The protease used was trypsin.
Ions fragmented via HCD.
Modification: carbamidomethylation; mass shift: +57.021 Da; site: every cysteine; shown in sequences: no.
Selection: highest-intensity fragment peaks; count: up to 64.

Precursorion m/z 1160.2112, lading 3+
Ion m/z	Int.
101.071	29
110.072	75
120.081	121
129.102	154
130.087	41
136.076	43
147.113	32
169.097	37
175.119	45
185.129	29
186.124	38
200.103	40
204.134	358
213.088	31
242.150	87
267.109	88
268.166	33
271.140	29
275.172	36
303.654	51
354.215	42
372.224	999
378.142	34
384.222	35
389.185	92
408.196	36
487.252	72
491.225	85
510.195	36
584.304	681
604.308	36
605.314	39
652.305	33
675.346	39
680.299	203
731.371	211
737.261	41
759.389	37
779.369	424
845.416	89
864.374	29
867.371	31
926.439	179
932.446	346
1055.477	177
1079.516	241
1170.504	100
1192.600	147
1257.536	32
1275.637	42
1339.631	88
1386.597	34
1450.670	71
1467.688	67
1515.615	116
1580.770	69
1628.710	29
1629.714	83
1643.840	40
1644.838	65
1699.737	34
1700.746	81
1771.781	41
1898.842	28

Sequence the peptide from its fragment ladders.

Neutral mass 3477.612 Da (precursor m/z 1160.2112, 3+).

From the C-terminus, the y series, with water plus one proton (19.018) as its origin:
y1 147.113: +128.095 = K
y2 204.134: +57.021 = G
y3 275.172: +71.038 = A
y4 372.224: +97.052 = P
y5 487.252: +115.028 = D
y6 584.304: +97.052 = P
y7 731.371: +147.067 = F
y8 845.416: +114.045 = N
y9 932.446: +87.030 = S
y10 1079.516: +147.070 = F
y11 1192.600: +113.084 = L/I
y12 1339.631: +147.031 = M(+15.99)
y13 1467.688: +128.057 = Q
y14 1580.770: +113.082 = L/I
Last y ion to whole peptide (MH+): 1897.85 = a gap, not read here

Series: b; read from: N-terminus; start: a proton (1.007):
b2 267.109: +266.102 = a gap that may be E + H (this step gives no order)
b4 510.195: +243.086 = a gap that may be D + Q, or E + N, or G + W (this step gives no order)
b6 680.299: +170.104 = a gap that may be A + V, or G + L/I (this step gives no order)
b7 779.369: +99.070 = V
b8 926.439: +147.070 = F
b9 1055.477: +129.038 = E
b10 1170.504: +115.027 = D
b11 1257.536: +87.032 = S
b13 1515.615: +258.079 = possibly E + E
b14 1628.710: +113.095 = L/I
b15 1699.737: +71.027 = A
b17 1898.842: +199.105 = a gap that may be A + Q (this step gives no order)

Putting the steps together: <266.102><243.086><170.104>VFEDS<258.079>LA<199.105>LQM(+15.99)LFSNFPDPAGK. This is not a full sequence. Leu and Ile weigh the same, so both are written L.

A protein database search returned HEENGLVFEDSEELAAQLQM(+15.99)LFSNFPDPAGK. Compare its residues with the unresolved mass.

- HE: calculated 266.102, observed 266.102
- EN: calculated 243.086, observed 243.086
- GL: calculated 170.106, observed 170.104
- EE: calculated 258.085, observed 258.079
- AQ: calculated 199.096, observed 199.105
The peptide's calculated mass is 3477.603 Da.

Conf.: near certain, 99%
Annotation:
101.07,imm(Q)
110.07,imm(H)
120.08,imm(F)
129.10,y1-H2O
130.09,y1-NH3
147.11,y1
169.10,PA internal
185.13,LA internal
186.12,y2-H2O
200.10,AQ internal
204.13,y2
213.09,PD internal
242.15,QL internal
267.11,b2
271.14,AAQ internal
275.17,y3
354.22,y4-H2O
372.22,y4
378.14,b3-H2O
384.22,NGLV internal
389.19,LQM(+15.99) internal
408.20,M(+15.99)LF internal
487.25,y5
510.20,b4
584.30,y6
652.31,a6
680.30,b6
731.37,y7
779.37,b7
845.42,y8
926.44,b8
932.45,y9
1055.48,b9
1079.52,y10
1170.50,b10
1192.60,y11
1257.54,b11
1275.64,y12-CH4SO
1339.63,y12
1450.67,y13-NH3
1467.69,y13
1515.62,b13
1580.77,y14
1628.71,b14
1644.84,y15-CH4SO
1699.74,b15
1898.84,b17